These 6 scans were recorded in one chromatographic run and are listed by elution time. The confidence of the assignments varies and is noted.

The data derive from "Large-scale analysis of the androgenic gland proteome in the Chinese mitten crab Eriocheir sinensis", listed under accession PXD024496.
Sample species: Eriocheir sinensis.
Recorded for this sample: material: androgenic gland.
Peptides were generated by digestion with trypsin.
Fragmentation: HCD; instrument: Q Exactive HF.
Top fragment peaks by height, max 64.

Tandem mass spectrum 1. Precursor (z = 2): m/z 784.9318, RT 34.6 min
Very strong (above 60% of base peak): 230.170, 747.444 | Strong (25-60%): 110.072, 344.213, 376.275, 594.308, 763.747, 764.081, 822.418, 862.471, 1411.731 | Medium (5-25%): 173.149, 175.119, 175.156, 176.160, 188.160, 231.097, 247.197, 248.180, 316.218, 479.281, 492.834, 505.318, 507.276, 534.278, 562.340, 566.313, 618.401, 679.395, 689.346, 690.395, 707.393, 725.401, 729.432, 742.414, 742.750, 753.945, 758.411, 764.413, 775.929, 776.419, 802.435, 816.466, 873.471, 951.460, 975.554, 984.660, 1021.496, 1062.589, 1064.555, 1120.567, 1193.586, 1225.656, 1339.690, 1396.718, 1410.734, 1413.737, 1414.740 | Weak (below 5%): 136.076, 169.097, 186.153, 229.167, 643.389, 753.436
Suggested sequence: [TMT6plex]-NYSIN[Deamidated]ELEK[TMT6plex]
Confidence: 0.99
Monoisotopic mass: 1567.8499 Da | Error: -0.6 ppm | Bond coverage: 8 of 8 | Measured neutral mass: 1567.849 Da | Stretches of unproven order: none
Peak annotations: 136.076 (Imm-Y), 230.170 (cleaved tag), 316.218 (a1), 344.213 (b1), 376.275 (y1), 479.281 (a2), 505.318 (y2), 507.276 (b2), 566.313 (a3), 594.308 (b3), 618.401 (y3), 679.395 (a4), 707.393 (b4), 729.432 (y4-H2O), 747.444 (y4), 775.929 (parent-H2O++), 776.419 (parent-NH3++), 822.418 (b5), 862.471 (y5), 951.460 (b6), 975.554 (y6), 1062.589 (y7), 1193.586 (b8), 1225.656 (y8)

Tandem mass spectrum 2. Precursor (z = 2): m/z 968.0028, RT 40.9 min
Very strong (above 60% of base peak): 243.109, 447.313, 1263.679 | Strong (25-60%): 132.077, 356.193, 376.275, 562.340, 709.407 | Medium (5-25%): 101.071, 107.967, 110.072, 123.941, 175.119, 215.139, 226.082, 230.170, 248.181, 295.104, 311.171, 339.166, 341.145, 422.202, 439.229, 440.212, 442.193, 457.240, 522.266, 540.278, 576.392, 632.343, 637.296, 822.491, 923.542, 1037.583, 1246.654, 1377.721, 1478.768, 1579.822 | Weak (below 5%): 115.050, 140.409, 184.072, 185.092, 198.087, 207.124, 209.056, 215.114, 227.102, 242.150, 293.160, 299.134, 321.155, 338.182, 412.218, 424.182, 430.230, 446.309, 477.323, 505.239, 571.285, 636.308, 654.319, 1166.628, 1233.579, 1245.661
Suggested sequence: NQLTTNPENTIFDAK[TMT6plex]
Confidence: 0.99
Monoisotopic mass: 1933.9948 Da | Error: -1.9 ppm | Bond coverage: 13 of 14 | Measured neutral mass: 1933.991 Da | Stretches of unproven order: N1-Q2
Peak annotations: 101.071 (Imm-Q), 215.114 (a2), 215.139 (internal LT), 226.082 (b2-NH3), 227.102 (internal PE), 230.170 (cleaved tag), 242.150 (internal QL), 243.109 (b2), 338.182 (b3-H2O), 339.166 (b3-NH3), 341.145 (internal NPE), 356.193 (b3), 376.275 (y1), 430.230 (internal LTTN), 439.229 (b4-H2O), 440.212 (b4-NH3), 442.193 (internal TNPE), 447.313 (y2), 457.240 (b4), 540.278 (b5-H2O), 562.340 (y3), 632.343 (y9++), 654.319 (b6-H2O), 709.407 (y4), 822.491 (y5), 923.542 (y6), 1037.583 (y7), 1166.628 (y8), 1245.661 (y9-H2O), 1246.654 (y9-NH3), 1263.679 (y9), 1377.721 (y10), 1478.768 (y11), 1579.822 (y12)

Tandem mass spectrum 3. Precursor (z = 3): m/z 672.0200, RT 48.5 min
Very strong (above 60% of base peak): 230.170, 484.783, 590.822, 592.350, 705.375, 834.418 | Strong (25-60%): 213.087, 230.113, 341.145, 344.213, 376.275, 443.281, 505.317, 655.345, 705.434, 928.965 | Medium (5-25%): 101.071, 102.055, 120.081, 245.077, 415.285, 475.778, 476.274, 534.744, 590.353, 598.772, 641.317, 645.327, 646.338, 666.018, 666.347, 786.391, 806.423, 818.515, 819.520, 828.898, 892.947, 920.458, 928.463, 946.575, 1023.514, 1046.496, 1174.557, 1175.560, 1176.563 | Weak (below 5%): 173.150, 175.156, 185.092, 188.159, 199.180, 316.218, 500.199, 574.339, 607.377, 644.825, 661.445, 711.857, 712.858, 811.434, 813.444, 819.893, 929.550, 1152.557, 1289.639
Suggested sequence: [TMT6plex]-NVFDEPDQLISEK[TMT6plex], carrying a sodium ion in place of a proton (+21.982 Da) at an undetermined site
Confidence: 0.90
Measured neutral mass: 2013.038 Da
Peak annotations: 101.071 (Imm-Q), 102.055 (Imm-E), 120.081 (Imm-F), 230.170 (cleaved tag), 245.077 (internal DE), 316.218 (a1), 344.213 (b1), 376.275 (y1), 415.285 (a2), 443.281 (b2), 505.317 (y2), 574.339 (y3-H2O), 590.353 (b3), 590.822 (y8++), 592.350 (y3), 646.338 (y9-H2O++), 655.345 (y9++), 666.018 (parent-H2O+++), 666.347 (parent-NH3+++), 705.375 (b4), 705.434 (y4), 712.858 (y10++), 786.391 (y11++), 806.423 (a5), 818.515 (y5), 819.520 (y5 isotope), 834.418 (b5), 929.550 (y6-NH3), 946.575 (y6)

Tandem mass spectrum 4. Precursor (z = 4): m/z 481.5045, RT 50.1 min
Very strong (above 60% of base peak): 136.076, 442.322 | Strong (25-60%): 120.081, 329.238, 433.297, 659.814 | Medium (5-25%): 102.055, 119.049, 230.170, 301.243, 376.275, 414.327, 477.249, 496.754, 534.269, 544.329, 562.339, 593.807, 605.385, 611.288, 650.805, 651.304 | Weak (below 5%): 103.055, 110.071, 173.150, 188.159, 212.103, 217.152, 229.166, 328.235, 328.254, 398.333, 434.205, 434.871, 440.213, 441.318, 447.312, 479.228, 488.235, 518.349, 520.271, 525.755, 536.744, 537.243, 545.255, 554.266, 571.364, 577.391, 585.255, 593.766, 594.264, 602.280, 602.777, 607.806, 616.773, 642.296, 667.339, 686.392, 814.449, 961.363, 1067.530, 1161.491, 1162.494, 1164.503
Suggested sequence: [TMT6plex]-VLYPNDNFFEGK[TMT6plex] and a sodium ion in place of a proton (+21.982 Da), position not fixed by the fragments
Confidence: 0.90
Measured neutral mass: 1921.989 Da
Peak annotations: 102.055 (Imm-E), 120.081 (Imm-F), 136.076 (Imm-Y), 212.103 (internal PN), 217.152 (y2++), 230.170 (cleaved tag), 301.243 (a1), 329.238 (b1), 376.275 (y1), 414.327 (a2), 433.297 (y2), 442.322 (b2), 477.249 (parent-NH3++++), 544.329 (y3-H2O), 554.266 (y7++), 562.339 (y3), 577.391 (a3), 602.280 (y8-H2O++), 602.777 (y8-NH3++), 605.385 (b3), 611.288 (y8++), 650.805 (y9-H2O++), 651.304 (y9-NH3++), 659.814 (y9++), 1067.530 (b7)

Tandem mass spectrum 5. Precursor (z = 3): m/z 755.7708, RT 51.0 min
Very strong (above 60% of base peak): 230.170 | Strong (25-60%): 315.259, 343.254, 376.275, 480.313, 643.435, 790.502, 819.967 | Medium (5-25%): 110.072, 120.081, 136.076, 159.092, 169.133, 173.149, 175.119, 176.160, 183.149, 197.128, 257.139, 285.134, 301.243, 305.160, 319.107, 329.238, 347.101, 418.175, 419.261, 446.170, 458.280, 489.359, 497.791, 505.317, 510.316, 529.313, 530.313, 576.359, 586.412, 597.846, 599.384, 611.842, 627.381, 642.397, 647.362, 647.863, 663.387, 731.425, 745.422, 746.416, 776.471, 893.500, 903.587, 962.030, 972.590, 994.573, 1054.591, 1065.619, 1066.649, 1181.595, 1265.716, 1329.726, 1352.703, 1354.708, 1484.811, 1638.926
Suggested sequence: no reliable match
Measured neutral mass: 2264.291 Da

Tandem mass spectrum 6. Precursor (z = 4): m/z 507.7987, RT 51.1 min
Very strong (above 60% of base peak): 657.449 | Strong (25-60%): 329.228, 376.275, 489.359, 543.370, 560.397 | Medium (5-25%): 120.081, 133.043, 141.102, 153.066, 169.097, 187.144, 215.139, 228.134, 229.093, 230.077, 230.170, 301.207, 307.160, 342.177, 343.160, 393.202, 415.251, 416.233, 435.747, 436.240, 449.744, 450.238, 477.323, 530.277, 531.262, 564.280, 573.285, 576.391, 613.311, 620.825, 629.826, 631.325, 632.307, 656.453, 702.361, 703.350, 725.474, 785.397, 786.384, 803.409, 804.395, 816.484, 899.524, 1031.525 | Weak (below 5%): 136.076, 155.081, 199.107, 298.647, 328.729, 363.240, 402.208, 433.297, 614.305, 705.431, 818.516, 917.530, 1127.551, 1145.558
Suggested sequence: [TMT6plex]-ANDTATIN[Deamidated]NLLPAIK[TMT6plex]
Confidence: 0.75
Competing matches: [TMT6plex]-ANDTATINN[Deamidated]LLPAIK[TMT6plex] (0.15)
Measured neutral mass: 2027.166 Da
Peak annotations under the best match: 141.102 (internal PA-CO), 169.097 (internal PA), 187.144 (internal TI-CO), 215.139 (internal TI), 228.134 (internal NL), 230.077 (internal ND), 230.170 (cleaved tag), 301.207 (b1), 329.228 (y4++), 343.160 (internal IN[Deamidated]N), 376.275 (y1), 415.251 (b2), 489.359 (y2), 530.277 (b3), 543.370 (y3-NH3), 560.397 (y3), 613.311 (b4-H2O), 631.325 (b4), 657.449 (y4), 702.361 (b5), 785.397 (b6-H2O), 786.384 (b6-NH3), 803.409 (b6), 1031.525 (b8), 1127.551 (b9-H2O), 1145.558 (b9)